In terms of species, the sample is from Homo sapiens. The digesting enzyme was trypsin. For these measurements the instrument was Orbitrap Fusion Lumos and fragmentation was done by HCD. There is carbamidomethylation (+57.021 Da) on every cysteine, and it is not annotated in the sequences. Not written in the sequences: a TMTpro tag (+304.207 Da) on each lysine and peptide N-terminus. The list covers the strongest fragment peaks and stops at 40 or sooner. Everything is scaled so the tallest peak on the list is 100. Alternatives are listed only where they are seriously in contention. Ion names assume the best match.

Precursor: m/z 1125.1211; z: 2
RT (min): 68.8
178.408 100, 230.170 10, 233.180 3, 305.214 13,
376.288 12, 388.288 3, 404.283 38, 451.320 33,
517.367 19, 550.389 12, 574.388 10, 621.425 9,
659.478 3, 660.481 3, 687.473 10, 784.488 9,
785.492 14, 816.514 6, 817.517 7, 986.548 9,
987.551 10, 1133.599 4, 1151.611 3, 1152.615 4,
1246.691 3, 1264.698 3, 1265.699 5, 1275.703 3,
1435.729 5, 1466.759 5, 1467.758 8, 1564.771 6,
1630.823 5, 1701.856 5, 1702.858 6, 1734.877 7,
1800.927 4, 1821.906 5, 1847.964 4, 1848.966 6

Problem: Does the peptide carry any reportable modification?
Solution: No, nothing to report.

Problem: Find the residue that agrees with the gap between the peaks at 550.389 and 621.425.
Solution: The residue mass of alanine (A) is 71.037, which matches the gap of 71.036.

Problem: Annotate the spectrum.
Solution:
451.320 → y1
550.389 → y2
621.425 → y3
784.488 → y4
986.548 → y6
404.283 → b1
517.367 → b2
574.388 → b3
687.473 → b4
816.514 → b5
376.288 → a1
659.478 → a4
305.214 → cleaved tag
817.517 → b5 13C
987.551 → y6 13C

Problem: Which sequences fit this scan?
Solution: VIGIECSSISDYAVK (confidence 99%)

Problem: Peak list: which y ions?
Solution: y1, y2, y3, y4 and y6.